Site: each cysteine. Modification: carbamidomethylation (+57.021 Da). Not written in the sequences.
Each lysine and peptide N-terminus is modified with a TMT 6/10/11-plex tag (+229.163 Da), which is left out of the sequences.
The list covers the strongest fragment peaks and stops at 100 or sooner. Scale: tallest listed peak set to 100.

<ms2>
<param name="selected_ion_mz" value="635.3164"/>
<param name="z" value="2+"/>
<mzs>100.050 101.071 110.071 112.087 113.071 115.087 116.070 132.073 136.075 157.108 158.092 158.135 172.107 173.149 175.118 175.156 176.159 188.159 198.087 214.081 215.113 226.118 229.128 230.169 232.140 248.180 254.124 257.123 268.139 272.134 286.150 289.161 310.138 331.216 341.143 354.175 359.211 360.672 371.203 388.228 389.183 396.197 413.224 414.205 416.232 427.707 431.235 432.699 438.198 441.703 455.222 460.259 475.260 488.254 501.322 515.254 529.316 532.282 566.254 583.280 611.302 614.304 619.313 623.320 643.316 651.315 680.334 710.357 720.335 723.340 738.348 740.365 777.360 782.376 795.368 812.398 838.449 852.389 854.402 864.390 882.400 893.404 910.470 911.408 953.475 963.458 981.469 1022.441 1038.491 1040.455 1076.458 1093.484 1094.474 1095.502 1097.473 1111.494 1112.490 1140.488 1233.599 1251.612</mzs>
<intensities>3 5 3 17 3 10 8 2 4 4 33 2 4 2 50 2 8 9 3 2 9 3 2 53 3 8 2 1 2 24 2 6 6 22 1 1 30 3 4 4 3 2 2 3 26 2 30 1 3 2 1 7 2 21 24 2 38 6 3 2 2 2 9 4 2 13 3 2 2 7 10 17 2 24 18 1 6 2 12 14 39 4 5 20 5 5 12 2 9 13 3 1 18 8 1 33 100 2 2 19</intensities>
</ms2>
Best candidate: EEYSGSVGGR (confidence 99%)
Modifications: only the fixed ones
Precursor mass error: -1.4 ppm
Explained intensity: 50%
Backbone bonds with an ion: 9 of 9
Measured neutral mass: 1268.618 Da
Peak labels: intact tag at 230.169 | y1 at 175.118 | b6 at 882.400 | y1-NH3 at 158.092 | b1 at 359.211 | y3-NH3 at 272.134 | y8 at 782.376 | a1 at 331.216 | b2 at 488.254 | b5 at 795.368 | immonium R-NH3 at 112.087 | b6-H2O at 864.390 | b3 at 651.315 | a6 at 854.402 | b7 at 981.469 | b4 at 738.348 | y2-NH3 at 215.113 | b8 at 1038.491 | y7 at 619.313 | b9 at 1095.502 | a2 at 460.259 | y6 at 532.282 | y3 at 289.161 | a7 at 953.475 | b7-H2O at 963.458 | y4 at 388.228 | y4-NH3 at 371.203 | immonium Y at 136.075 | a3 at 623.320 | y9-H2O at 893.404 | y1-H2O at 157.108 | y2 at 232.140 | y5 at 475.260 | y5-H2O++ at 229.128 | b5-H2O at 777.360 | a4 at 710.357 | y6-NH3 at 515.254 | b4-H2O at 720.335

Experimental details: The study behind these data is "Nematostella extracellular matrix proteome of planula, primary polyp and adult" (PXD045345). Species sampled: Nematostella vectensis. Sample conditions: material: decellularized mesoglea (extracellular matrix). For digestion, trypsin was used. Acquisition instrument: Q Exactive.